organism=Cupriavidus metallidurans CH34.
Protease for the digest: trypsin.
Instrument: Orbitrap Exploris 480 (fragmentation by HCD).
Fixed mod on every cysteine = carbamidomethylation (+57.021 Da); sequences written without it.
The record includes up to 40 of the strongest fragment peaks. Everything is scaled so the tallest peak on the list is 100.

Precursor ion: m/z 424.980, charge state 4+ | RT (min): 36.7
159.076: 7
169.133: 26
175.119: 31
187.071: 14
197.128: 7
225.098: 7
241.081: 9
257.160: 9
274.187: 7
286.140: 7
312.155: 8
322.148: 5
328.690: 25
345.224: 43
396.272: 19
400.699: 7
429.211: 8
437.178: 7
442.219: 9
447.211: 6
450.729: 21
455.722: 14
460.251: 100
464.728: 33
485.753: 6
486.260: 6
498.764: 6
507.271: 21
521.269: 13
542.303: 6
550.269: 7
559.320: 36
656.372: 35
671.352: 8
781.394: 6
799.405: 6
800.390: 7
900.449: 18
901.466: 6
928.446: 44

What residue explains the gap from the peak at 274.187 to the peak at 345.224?
The residue matching the gap of 71.037 is alanine (A), residue mass 71.037.

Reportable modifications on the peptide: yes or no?
No modifications to list.

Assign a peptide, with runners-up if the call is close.
RKQEEEGAIPVDAVR
Probability: 99%

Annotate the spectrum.
  175.119 y1
  274.187 y2
  345.224 y3
  460.251 y4
  559.320 y5
  656.372 y6
  328.690 y6^2
  542.303 b4
  671.352 b5
  800.390 b6
  400.699 b6^2
  429.211 b7^2
  928.446 b8
  464.728 b8^2
  521.269 b9^2
  257.160 y2-NH3
  455.722 b8-H2O^2
  900.449 a8
  159.076 int(EG-CO)
  169.133 int(PV-CO)
  187.071 int(EG)
  197.128 int(PV)
  286.140 int(VDA)
  312.155 int(PVD)

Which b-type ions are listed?
b4, b5, b6, b7, b8 and b9.